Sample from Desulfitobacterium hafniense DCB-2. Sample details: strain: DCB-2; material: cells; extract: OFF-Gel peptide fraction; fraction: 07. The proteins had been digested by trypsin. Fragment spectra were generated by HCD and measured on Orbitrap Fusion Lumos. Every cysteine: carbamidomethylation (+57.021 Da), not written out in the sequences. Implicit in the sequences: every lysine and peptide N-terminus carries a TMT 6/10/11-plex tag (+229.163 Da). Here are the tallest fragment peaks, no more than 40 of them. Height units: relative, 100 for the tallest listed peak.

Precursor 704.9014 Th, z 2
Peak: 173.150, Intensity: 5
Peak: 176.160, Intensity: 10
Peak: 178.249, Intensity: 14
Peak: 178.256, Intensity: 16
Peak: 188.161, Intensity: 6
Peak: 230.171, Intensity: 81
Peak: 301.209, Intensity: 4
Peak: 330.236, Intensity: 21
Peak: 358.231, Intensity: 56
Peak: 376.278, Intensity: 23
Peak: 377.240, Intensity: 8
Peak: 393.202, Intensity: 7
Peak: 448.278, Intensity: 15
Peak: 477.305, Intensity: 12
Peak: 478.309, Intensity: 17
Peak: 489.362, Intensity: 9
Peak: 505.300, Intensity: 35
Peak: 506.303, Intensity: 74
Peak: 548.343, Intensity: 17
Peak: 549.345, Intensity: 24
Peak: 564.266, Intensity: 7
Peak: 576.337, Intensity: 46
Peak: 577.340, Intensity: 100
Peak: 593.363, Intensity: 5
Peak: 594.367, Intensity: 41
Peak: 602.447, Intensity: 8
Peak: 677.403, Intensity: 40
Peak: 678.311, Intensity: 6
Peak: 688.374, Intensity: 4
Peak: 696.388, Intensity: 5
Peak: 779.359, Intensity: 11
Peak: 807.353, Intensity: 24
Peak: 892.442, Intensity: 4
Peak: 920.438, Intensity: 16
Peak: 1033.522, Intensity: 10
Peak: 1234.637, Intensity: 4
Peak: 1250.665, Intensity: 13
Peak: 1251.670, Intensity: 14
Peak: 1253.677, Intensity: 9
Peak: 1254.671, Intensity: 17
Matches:
  M(diox)GNNELLK - low
Annotated peaks: 376.278 (y1) | 489.362 (y2) | 602.447 (y3) | 393.202 (b1) | 564.266 (b3) | 678.311 (b4) | 807.353 (b5) | 920.438 (b6) | 1033.522 (b7) | 779.359 (a5) | 892.442 (a6) | 696.388 (prec-NH3++) | 230.171 (cleaved tag)